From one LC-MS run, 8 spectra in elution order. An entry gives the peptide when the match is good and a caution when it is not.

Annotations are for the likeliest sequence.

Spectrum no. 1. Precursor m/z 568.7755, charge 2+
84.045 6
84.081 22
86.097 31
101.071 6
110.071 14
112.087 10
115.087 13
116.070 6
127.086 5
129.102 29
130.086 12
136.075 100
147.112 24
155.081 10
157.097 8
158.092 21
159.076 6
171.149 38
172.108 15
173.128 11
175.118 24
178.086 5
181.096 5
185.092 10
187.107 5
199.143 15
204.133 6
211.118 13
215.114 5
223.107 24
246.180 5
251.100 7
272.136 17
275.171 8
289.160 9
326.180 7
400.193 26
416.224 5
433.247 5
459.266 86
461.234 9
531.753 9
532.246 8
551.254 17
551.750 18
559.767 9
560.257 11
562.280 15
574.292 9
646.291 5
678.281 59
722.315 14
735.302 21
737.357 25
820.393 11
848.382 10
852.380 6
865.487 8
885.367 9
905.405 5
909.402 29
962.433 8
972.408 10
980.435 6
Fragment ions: {"y1": 175.12, "y3": 289.16, "y5": 459.27, "y6": 574.29, "y7": 737.36, "y8": 852.38, "y9": 909.40, "b4": 400.19, "b6": 678.28, "b7": 735.30, "b8": 848.38, "b9": 905.41, "b10": 962.43, "y1-NH3": 158.09, "y2-NH3": 215.11, "y3-NH3": 272.14, "y10-NH3 2+": 531.75, "b2-NH3": 211.12, "a8": 820.39, "prec-H2O 2+": 559.77, "prec-NH3 2+": 560.26, "immonium L/I": 86.10, "immonium R-NH3": 112.09, "immonium Y": 136.08}
Candidate: GR[Methyl]GDYDGIGGR
Conf.: 90%
Lower-ranked matches: -
Modified residues: methylation on R2
Calculated mass: 1135.5370 Da

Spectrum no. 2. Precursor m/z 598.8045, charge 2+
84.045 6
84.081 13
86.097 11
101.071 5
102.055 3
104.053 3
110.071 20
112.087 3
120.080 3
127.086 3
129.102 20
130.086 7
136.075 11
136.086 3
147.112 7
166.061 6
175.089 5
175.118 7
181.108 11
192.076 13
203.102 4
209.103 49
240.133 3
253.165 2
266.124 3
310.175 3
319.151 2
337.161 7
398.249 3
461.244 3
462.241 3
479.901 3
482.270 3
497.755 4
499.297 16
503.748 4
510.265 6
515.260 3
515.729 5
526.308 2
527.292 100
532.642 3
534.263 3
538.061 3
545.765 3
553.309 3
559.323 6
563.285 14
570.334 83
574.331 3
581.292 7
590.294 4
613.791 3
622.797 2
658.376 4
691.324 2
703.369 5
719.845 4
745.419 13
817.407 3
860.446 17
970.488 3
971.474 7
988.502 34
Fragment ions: {"y2": 203.10, "y5": 559.32, "y7": 745.42, "y8": 860.45, "y9": 988.50, "y10 2+": 563.29, "b2": 209.10, "b3": 337.16, "b9 2+": 497.76, "y9-H2O": 970.49, "y9-NH3": 971.47, "b3-H2O": 319.15, "a2": 181.11, "prec-NH3 2+": 590.29, "immonium Q-NH3": 84.05, "immonium L/I": 86.10, "immonium Q": 101.07, "immonium H": 110.07, "immonium R-NH3": 112.09}
Candidate: AHQDSVSLRPS
Conf.: 99%
Lower-ranked matches: -
Modified residues: none
Calculated mass: 1195.5945 Da

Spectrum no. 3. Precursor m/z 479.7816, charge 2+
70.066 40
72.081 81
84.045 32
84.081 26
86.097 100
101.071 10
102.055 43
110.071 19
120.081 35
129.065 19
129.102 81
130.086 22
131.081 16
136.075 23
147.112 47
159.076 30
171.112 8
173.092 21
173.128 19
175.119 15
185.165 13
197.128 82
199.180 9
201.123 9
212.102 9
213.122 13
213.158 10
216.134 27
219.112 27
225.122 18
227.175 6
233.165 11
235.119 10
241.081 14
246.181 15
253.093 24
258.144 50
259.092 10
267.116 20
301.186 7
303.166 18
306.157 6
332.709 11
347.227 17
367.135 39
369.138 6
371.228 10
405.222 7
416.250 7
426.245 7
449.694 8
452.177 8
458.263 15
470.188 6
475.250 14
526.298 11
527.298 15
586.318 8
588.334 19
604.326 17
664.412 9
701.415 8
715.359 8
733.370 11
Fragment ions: {"y2": 173.09, "y3": 301.19, "y5": 475.25, "y6": 588.33, "y7": 701.42, "b2": 159.08, "b3": 258.14, "b4": 371.23, "a2": 131.08, "internal SSK": 303.17, "internal ISSK": 416.25, "immonium P": 70.07, "immonium V": 72.08, "immonium K-NH3": 84.08, "immonium L/I": 86.10}
Candidate: SAVLISSKPG
Conf.: 80%
Lower-ranked matches: another sequence or form 20%

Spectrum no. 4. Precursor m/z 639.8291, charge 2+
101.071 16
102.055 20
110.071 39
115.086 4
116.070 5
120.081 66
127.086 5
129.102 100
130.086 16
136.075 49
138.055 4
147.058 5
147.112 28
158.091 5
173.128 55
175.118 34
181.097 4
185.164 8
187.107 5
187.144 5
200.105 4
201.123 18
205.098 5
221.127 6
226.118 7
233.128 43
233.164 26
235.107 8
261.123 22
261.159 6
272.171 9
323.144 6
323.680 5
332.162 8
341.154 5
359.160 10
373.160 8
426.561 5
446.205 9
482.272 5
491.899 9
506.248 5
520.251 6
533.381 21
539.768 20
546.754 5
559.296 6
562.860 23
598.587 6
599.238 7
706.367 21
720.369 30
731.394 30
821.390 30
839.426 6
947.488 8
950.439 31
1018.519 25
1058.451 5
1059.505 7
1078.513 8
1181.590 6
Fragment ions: {"y1": 175.12, "y2": 272.17, "y4": 559.30, "y5": 706.37, "y6": 821.39, "y7": 950.44, "y8 2+": 539.77, "b2": 201.12, "y1-NH3": 158.09, "a2": 173.13, "immonium E": 102.06, "immonium F": 120.08}
Candidate: SLKEDFIC[Propionamide]PR
Conf.: 75%
Lower-ranked matches: another sequence or form 25%

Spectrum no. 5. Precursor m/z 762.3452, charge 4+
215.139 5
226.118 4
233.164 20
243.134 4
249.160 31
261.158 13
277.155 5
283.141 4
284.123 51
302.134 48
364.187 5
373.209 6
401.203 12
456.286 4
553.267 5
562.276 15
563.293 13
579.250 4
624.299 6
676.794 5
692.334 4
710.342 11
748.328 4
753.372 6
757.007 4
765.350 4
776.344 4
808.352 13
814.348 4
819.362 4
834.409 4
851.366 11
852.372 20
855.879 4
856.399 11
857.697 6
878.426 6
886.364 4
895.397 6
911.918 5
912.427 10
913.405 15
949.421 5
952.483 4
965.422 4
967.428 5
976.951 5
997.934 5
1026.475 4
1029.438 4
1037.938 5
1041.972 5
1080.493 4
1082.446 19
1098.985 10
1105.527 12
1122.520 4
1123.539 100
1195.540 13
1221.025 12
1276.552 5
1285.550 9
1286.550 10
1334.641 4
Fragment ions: {"y4": 563.29, "y6": 765.35, "y7": 852.37, "y8": 967.43, "y9": 1082.45, "y10": 1195.54, "y12 2+": 748.33, "y14 2+": 855.88, "y15 2+": 912.43, "y16 2+": 976.95, "y18 2+": 1098.99, "y20 2+": 1221.03, "y20 3+": 814.35, "y21 2+": 1285.55, "y23 3+": 949.42, "b3": 364.19, "b8": 965.42, "b13 2+": 776.34, "y21-H2O 2+": 1276.55}
Candidate: SLYLEDEDEEIKSYHLDDSSDTLC[Carbamidomethyl]R[Methyl]
Conf.: 75%
Lower-ranked matches: SLYLEDEDEEIKSYHLDDSSD[Methyl]TLC[Carbamidomethyl]R 10%; another sequence or form 15%
Localization is not certain.

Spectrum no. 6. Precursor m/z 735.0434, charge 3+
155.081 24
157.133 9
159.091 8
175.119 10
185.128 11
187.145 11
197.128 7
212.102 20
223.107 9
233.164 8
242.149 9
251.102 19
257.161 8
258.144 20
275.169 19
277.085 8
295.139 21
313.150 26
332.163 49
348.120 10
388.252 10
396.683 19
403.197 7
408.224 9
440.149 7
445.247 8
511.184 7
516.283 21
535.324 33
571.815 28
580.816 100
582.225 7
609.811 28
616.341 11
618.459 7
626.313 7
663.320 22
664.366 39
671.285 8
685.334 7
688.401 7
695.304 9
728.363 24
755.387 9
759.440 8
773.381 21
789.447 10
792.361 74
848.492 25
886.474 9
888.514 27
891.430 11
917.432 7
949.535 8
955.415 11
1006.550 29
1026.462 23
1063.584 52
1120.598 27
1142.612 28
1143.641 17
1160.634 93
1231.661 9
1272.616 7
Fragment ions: no assignments
Candidate: no peptide assigned

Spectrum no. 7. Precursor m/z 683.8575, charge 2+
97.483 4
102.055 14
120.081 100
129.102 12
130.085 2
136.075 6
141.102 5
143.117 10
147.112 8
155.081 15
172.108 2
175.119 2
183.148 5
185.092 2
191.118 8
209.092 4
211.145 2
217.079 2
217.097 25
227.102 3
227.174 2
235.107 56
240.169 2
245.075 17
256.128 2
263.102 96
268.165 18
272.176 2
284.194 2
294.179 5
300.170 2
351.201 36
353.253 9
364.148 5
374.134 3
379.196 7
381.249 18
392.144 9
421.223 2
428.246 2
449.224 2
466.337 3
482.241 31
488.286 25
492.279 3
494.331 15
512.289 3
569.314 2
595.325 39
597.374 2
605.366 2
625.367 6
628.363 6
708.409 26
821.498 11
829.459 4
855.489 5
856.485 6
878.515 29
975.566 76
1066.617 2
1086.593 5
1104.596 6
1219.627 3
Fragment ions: {"y1": 147.11, "y2": 294.18, "y3": 351.20, "y4": 482.24, "y5": 595.33, "y6": 708.41, "y7": 821.50, "y8": 878.52, "y9": 975.57, "y9 2+": 488.29, "y11": 1219.63, "b2": 263.10, "b3": 392.14, "y1-H2O": 129.10, "y1-NH3": 130.09, "y10-H2O": 1086.59, "b3-H2O": 374.13, "a2": 235.11, "a3": 364.15, "internal PG": 155.08, "internal EP-H2O": 209.09, "internal EP": 227.10, "internal LI": 227.17, "internal DE": 245.08, "internal PGL": 268.17, "internal GLI": 284.19, "internal PGLI": 381.25, "internal LMGF": 449.22, "internal PGLIL": 494.33, "immonium E": 102.06, "immonium F": 120.08}
Candidate: FDEPGLILMGFK
Conf.: 99%
Lower-ranked matches: -
Modified residues: none
Calculated mass: 1365.7003 Da

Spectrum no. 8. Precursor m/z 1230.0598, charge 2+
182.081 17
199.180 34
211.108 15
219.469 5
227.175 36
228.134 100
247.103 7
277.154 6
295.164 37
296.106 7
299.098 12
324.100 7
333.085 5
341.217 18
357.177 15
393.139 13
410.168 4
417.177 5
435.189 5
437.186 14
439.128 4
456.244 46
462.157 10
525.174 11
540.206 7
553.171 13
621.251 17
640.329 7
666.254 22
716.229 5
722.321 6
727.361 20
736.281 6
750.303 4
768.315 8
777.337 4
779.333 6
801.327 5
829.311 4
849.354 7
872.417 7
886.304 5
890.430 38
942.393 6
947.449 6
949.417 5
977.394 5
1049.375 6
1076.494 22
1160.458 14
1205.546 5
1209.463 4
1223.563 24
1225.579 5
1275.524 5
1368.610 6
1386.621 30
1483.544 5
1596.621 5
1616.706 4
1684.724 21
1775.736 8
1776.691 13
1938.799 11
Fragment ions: {"y1": 182.08, "y2": 295.16, "b2": 228.13, "b3": 341.22, "b4": 456.24, "b6": 640.33, "b7": 727.36, "b8": 890.43, "b9": 947.45, "b10": 1076.49, "b11": 1223.56, "b12": 1386.62, "b16": 1775.74, "b17": 1938.80, "y2-H2O": 277.15, "b2-NH3": 211.11, "b8-H2O": 872.42, "b11-H2O": 1205.55, "b12-H2O": 1368.61, "internal II-CO": 199.18, "internal II": 227.18, "internal C[Carbamidomethyl]Y-CO": 296.11, "internal C[Carbamidomethyl]Y": 324.10, "internal GDC[Carbamidomethyl]": 333.09, "internal QID": 357.18, "internal YGGD": 393.14, "internal PSSY": 435.19, "internal C[Carbamidomethyl]YI": 437.19, "internal DC[Carbamidomethyl]Y": 439.13, "internal PSSYGE": 621.25}
Candidate: VQIDPSSYGEFYGGDC[Carbamidomethyl]YIILY
Conf.: 99%
Lower-ranked matches: -
Modified residues: carbamidomethylation on C16
Calculated mass: 2458.1039 Da

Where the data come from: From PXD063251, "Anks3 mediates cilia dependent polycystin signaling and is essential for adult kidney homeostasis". The analysed material came from Mus musculus. The study asks how Anks3 mediates cilia-dependent polycystin signaling in the kidney. Anks3 was immunoprecipitated from primary kidney cell cultures of an inducible Pkd1 conditional mouse line, with (Pkd1 knockout) or without (wild type) in vitro doxycycline induction, three mice each. The Anks3 interactors and phosphorylation changes were compared by label-free proteomics. Sample conditions: strain: Pkd1 flox/flox; Pax8rtTA; TetOCre; material: primary kidney cell culture; extract: anti-Anks3 immunoprecipitate, 75 kDa gel band. The proteins had been digested by trypsin. Analysis was carried out on Q Exactive Plus.